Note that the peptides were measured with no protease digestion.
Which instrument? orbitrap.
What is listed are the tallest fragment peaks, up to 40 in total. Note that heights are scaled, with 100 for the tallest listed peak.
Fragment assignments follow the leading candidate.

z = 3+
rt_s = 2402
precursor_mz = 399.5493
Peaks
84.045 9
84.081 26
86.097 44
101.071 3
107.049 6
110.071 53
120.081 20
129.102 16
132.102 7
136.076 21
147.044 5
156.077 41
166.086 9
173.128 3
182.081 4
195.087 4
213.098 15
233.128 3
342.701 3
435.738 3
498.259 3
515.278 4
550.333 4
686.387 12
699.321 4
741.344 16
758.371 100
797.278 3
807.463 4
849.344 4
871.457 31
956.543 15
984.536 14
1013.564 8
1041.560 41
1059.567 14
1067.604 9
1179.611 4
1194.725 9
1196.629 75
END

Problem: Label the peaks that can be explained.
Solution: y1 = 156.077; y2 = 213.098; b6 = 758.371; b7 = 871.457; b8 = 984.536; b9 = 1041.560; y2-H2O = 195.087; b4-NH3 = 498.259; b6-NH3 = 741.344; a8 = 956.543; a9 = 1013.564; prec = 1196.629; Imm-Q-NH3 = 84.045; Imm-L/I = 86.097; Imm-Q = 101.071; Imm-H = 110.071

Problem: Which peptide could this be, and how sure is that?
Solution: RMRAQDIIGH
Estimated probability: 99%